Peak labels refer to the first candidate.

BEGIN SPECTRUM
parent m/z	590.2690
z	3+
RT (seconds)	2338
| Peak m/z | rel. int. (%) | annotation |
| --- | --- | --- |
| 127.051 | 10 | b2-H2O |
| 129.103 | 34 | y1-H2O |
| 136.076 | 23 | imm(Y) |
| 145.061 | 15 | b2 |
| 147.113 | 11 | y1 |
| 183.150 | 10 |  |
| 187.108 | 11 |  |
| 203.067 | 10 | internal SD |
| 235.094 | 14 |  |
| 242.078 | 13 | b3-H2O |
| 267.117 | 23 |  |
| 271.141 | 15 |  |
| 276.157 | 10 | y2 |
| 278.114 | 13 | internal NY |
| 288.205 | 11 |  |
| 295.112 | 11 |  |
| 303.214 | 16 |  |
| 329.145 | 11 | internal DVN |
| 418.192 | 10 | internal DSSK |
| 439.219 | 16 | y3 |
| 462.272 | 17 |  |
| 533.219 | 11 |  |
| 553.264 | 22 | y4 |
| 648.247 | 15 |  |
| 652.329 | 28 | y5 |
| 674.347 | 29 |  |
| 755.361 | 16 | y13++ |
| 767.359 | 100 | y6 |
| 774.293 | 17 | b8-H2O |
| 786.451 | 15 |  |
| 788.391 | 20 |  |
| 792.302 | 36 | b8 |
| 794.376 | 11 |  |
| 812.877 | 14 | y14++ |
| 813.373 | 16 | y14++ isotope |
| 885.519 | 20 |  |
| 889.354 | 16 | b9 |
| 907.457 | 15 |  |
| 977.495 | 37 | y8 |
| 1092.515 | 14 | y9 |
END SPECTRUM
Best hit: GSDDSSKDPIDVNYEK, 99%
Formula: C73H113N19O32
Calculated mass: 1767.7799 Da
Precursor mass error: +3.0 ppm
Matched intensity: 65%
Bonds covered: 11 of 15
Protein: Poly [ADP-ribose] polymerase 1 (PARP1, P09874)
Protein positions: 781-796
Precursor neutral mass: 1767.785 Da
Residues whose order the peaks leave open: G1-S2, D4-K7

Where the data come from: The sample was obtained from Homo sapiens. Recorded for this sample: treatment: SP1 motif DNA; method: label-free. Note that fragmentation was by HCD.